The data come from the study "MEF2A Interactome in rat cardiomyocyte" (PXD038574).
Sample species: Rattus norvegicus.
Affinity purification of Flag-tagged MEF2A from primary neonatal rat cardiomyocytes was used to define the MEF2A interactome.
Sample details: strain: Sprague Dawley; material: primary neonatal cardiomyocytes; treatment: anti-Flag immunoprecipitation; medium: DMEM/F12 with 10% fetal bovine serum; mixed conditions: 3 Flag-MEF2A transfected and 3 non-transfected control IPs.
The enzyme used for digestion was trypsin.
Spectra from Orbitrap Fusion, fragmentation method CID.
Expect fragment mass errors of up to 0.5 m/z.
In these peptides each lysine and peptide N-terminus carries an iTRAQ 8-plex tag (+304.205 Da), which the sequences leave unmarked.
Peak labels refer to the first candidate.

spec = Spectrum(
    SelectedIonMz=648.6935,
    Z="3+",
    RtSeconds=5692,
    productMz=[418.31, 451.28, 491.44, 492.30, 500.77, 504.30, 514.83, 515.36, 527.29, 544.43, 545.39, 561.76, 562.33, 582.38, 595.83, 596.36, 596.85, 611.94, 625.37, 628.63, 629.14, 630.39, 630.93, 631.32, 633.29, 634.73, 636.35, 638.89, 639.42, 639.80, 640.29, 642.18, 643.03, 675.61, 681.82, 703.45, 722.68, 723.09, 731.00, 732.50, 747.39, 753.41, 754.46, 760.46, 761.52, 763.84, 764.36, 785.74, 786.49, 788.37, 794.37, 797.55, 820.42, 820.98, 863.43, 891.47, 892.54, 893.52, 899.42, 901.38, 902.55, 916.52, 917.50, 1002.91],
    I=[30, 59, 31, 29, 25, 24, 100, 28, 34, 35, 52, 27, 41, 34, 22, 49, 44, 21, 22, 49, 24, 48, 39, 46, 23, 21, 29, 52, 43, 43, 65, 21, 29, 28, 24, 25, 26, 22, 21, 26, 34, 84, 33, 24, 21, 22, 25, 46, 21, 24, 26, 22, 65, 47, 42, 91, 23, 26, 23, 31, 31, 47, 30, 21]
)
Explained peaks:
y1 +K 451.28
y2 +M 582.38
y4 +GN 753.41
y5 +Y 916.52
y6++ +H 527.29
y11++ 764.36
b1 +L 418.31
b5 760.46
b6 +M 891.47
b7++ +H 514.83
b8++ +Y 596.36
b10++ +GN 681.82
b11++ +M 747.39
y5-NH3 899.42
a5 732.50
y4 isotope 754.46
b6 isotope 892.54
y5 isotope 917.50
Potential peptides:
* LTGAIMHYGNMK (98%)
Molecular formula: C72[13C]14H142N22[15N]2O22S2
Calculated mass: 1943.0582 Da
Precursor error: +0.2 ppm
Cleavages seen: 7 of 11
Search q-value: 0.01
Precursor neutral mass: 1943.059 Da